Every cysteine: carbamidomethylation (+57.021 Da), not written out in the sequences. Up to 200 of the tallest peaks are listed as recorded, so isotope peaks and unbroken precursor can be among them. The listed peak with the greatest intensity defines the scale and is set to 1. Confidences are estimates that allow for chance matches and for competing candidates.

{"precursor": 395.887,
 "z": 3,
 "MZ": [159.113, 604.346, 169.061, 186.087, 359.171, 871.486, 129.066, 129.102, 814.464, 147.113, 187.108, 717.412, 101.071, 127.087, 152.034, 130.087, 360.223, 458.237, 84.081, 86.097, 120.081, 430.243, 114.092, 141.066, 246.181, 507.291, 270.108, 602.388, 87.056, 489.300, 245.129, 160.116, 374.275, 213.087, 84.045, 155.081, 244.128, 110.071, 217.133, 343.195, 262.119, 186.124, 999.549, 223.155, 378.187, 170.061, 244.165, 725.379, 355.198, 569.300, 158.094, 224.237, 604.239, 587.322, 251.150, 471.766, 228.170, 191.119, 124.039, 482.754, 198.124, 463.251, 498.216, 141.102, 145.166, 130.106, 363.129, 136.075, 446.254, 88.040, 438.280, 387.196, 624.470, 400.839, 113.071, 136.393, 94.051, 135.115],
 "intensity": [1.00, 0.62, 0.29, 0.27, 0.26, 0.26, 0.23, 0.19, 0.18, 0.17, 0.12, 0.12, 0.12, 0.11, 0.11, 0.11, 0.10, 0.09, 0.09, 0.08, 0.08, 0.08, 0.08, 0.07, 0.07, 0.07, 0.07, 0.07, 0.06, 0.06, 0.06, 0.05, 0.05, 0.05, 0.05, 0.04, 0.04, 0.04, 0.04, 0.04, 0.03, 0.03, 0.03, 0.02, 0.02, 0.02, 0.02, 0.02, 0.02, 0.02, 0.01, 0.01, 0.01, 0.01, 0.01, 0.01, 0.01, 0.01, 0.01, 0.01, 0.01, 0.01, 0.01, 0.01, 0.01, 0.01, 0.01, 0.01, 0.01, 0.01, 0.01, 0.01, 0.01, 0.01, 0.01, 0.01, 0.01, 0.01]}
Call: SVGAGPDLDKVK
Estimated probability: 0.99
Modifications: none; Formula: C51H88N14O18; Monoisotopic mass: 1184.6401 Da; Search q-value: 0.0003; Neutral mass: 1184.639 Da
Explained peaks: imm(K-NH3) = 84.081, imm(L/I) = 86.097, imm(D) = 88.040, y1-H2O = 129.102, y1-NH3 = 130.087, y1-H2O isotope = 130.106, y1 = 147.113, a2 = 159.113, a2 isotope = 160.116, int GAG = 186.087, b2 = 187.108, y2-H2O = 228.170, b3 = 244.128, y2 = 246.181, int GPD = 270.108, int DKV = 343.195, y3 = 374.275, y9-NH3²⁺ = 463.251, y9²⁺ = 471.766, y4 = 489.300, y5 = 602.388, y6 = 717.412, y7 = 814.464, y8 = 871.486, y10 = 999.549

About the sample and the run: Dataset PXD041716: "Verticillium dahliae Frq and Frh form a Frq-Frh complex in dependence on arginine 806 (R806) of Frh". The sample material stems from Verticillium dahliae JR2. Experimental condition: strain: JR2; material: mycelium; medium: simulated xylem medium; time: 2 days; extract: GFP pull-down eluate. The proteins underwent trypsin digestion. MS instrument: Q Exactive HF. Fragments with a clear isotope pattern were recalculated as singly charged ions.